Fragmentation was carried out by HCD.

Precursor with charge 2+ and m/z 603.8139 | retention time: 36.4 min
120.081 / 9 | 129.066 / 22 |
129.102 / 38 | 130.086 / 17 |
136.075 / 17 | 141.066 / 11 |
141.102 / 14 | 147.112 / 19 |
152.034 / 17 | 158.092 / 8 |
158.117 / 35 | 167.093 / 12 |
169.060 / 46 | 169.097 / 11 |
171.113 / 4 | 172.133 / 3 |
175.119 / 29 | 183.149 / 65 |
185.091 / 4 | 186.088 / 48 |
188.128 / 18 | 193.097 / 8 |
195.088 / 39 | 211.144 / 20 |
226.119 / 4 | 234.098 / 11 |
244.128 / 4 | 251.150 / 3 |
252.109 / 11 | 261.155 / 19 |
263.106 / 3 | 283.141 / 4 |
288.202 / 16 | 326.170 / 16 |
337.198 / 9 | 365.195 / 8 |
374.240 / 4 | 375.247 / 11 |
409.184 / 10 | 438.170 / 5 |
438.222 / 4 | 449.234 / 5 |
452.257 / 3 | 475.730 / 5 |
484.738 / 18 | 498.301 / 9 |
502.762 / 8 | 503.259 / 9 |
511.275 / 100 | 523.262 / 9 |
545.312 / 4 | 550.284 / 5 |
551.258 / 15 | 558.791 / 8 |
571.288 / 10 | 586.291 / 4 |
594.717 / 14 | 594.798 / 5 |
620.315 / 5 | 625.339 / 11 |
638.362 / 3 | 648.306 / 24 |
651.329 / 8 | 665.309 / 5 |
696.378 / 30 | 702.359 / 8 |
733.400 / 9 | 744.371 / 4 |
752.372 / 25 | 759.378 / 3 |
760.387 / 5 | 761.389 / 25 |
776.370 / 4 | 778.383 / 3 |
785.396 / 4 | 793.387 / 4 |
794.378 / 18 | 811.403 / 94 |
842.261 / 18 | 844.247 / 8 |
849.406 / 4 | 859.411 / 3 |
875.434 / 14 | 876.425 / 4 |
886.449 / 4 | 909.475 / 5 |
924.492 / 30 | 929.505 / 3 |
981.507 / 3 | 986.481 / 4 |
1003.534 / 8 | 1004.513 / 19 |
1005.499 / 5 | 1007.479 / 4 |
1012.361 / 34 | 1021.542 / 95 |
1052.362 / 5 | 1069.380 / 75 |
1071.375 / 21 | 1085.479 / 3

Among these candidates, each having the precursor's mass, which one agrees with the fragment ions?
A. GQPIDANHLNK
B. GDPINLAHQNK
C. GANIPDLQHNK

A. A count of matched b and y ions gives 11 for A, 2 for B and 3 for C.

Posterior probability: 99%
Annotated peaks:
y_1-H2O+: 129.10
y_1-NH3+: 130.09
y_1+: 147.11
a_2+: 158.09
b_2-NH3+: 169.06
b_2+: 186.09
y_2-NH3+: 244.13
y_2+: 261.16
b_3+: 283.14
int(PID): 326.17
int(NHL): 365.20
y_3+: 374.24
int(DANH): 438.17
y_9-NH3++: 502.76
y_9-NH3++ isotope: 503.26
y_9++: 511.28
y_5+: 625.34
int(PIDANH): 648.31
y_6+: 696.38
y_7-H2O+: 793.39
y_7-NH3+: 794.38
y_7+: 811.40
y_8+: 924.49
y_9-H2O+: 1003.53
y_9-NH3+: 1004.51
y_9+: 1021.54